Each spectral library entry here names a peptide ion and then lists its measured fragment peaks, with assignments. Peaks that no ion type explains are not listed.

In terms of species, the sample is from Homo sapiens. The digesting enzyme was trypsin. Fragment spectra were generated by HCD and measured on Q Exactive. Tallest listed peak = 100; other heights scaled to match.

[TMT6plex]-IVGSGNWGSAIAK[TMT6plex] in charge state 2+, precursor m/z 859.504
230.170	100	whole tag
315.260	22	a1
343.255	51	b1
376.276	29	y1
442.324	26	b2
447.314	25	y2
499.346	10	b3
558.385	4	a4
560.398	11	y3
586.377	9	b4
631.436	9	y4
643.400	6	b5
718.470	5	y5
729.450	4	a6
757.444	16	b6
775.490	14	y6
943.522	8	b7
961.569	7	y7
1000.545	7	b8
1059.585	7	a9
1087.578	7	b9
1132.637	4	y9
1158.614	8	b10
1271.701	3	b11
1276.690	8	y11
1375.753	5	y12
Posterior probability: 0.99

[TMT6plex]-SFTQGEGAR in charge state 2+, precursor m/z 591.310
102.055	8	immonium E
112.087	7	immonium R-NH3
158.092	48	y1-NH3
175.119	100	y1
229.130	16	y2-NH3
230.170	98	whole tag
244.093	11	GEG internal
286.151	26	y3-NH3
289.207	27	a1
303.178	81	y3
315.130	8	QGE internal
317.203	31	b1
415.193	8	y4-NH3
436.277	14	a2
464.271	39	b2
489.242	25	y5
537.326	8	a3
547.310	12	b3-H2O
565.319	38	b3
582.305	47	parent-H2O++
582.795	11	parent-NH3++
617.302	16	y6
665.386	9	a4
693.378	48	b4
718.348	35	y7
750.400	43	b5
851.448	34	a6
865.416	50	y8
879.442	39	b6
936.463	49	b7
Posterior probability: 0.99

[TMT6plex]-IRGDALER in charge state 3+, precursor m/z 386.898
102.055	12	immonium E
112.087	13	immonium R-NH3
157.108	5	y1-H2O
157.133	11	AL-CO internal
158.092	18	y1-NH3
175.119	85	y1
185.129	6	AL internal
215.139	3	LE-CO internal
230.170	33	whole tag
243.134	4	LE internal
244.093	6	GDA internal
250.181	13	b2++
278.693	3	b3++
286.152	4	y2-H2O
287.135	14	y2-NH3
304.162	27	y2
315.260	17	a1
336.206	100	b4++
343.255	17	b1
371.725	18	b5++
400.219	5	y3-NH3
408.720	4	y7++
417.246	22	y3
428.267	9	b6++
471.257	3	y4-NH3
482.329	8	b2-NH3
488.283	45	y4
539.351	7	b3-NH3
603.311	7	y5
642.328	4	y6-H2O
654.379	33	b4-NH3
660.332	14	y6
671.405	8	b4
725.416	10	b5-NH3
742.444	5	b5
799.407	9	y7-NH3
Posterior probability: 0.99